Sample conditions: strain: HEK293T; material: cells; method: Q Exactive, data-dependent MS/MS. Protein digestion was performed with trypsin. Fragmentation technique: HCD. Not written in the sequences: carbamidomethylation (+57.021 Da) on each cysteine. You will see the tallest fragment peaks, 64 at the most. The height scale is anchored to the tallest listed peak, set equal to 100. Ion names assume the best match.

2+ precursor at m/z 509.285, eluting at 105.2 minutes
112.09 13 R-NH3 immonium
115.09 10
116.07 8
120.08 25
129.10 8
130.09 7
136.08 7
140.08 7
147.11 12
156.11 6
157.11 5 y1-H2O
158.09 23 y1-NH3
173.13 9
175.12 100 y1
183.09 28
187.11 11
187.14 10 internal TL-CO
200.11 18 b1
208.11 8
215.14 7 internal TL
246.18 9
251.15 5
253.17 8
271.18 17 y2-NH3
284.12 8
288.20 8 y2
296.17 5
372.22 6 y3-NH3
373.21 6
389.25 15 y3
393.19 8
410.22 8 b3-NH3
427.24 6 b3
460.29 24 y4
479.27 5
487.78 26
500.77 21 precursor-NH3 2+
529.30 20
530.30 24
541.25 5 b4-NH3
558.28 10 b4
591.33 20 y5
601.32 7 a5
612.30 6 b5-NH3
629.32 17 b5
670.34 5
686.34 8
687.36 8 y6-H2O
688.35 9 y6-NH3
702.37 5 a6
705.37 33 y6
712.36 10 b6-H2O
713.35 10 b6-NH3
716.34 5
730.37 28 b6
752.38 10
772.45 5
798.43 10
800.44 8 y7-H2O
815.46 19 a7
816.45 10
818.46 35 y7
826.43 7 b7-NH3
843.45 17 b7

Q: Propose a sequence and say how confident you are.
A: [Carbamyl]-RLNMATLR (very high)

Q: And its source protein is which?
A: ATP-dependent RNA helicase A (DHX9, Q08211), residues 944 to 951.